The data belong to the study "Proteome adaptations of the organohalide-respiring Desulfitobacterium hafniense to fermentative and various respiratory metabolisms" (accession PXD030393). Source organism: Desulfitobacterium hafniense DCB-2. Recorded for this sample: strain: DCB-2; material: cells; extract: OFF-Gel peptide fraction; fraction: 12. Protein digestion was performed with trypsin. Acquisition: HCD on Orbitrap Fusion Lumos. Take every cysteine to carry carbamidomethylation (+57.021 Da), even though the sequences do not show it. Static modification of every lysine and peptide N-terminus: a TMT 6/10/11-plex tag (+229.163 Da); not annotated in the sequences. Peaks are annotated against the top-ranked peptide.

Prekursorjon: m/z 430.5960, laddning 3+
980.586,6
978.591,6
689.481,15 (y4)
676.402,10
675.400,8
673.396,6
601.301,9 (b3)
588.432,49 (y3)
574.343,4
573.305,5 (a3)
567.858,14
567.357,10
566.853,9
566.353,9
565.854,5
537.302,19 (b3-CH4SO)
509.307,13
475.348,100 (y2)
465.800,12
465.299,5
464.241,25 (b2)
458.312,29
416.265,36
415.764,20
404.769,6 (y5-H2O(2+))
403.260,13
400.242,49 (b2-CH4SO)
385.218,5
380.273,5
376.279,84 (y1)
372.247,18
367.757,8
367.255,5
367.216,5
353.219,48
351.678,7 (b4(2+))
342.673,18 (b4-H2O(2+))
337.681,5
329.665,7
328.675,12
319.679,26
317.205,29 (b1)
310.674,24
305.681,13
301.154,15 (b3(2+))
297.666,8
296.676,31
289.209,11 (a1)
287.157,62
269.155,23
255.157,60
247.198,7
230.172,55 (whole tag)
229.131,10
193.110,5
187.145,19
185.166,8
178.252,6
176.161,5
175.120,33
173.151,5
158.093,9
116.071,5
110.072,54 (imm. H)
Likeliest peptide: SM(+15.99)HTLVK (0.99)
PTMs: oxidation on M2
Formula: C51[13C]8H102N12[15N]2O15S
Mass error: +6.4 ppm
Intensity explained: 44%
Cleavages seen: 6 of 6
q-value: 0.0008
From protein: histidine kinase (Dhaf_3868, B8FS96)
Protein positions: 182-188
Organism: Desulfitobacterium hafniense
Order not fixed by the main ion series: none